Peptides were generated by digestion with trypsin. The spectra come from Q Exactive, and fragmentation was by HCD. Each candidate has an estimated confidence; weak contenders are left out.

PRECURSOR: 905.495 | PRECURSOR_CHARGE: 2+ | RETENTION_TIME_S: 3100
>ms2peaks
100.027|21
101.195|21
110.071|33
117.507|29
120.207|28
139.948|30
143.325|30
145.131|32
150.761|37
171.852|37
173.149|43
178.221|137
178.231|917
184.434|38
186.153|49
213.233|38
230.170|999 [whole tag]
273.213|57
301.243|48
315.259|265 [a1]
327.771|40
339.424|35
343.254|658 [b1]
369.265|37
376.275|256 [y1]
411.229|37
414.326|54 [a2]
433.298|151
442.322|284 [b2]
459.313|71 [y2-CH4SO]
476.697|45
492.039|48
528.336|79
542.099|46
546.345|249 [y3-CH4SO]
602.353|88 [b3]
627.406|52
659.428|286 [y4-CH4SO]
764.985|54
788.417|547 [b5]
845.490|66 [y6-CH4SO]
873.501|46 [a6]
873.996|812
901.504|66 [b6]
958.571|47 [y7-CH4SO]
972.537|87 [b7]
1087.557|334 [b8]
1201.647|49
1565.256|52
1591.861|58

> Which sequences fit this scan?
(tmt)-LVC(cam)ADIADISM(ox)K(tmt) (confident)

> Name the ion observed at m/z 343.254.
m/z 343.254: b1, the first residue (L), charge 1+.

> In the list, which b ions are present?
b1, b2, b3, b5, b6, b7 and b8.

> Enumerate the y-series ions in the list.
y1.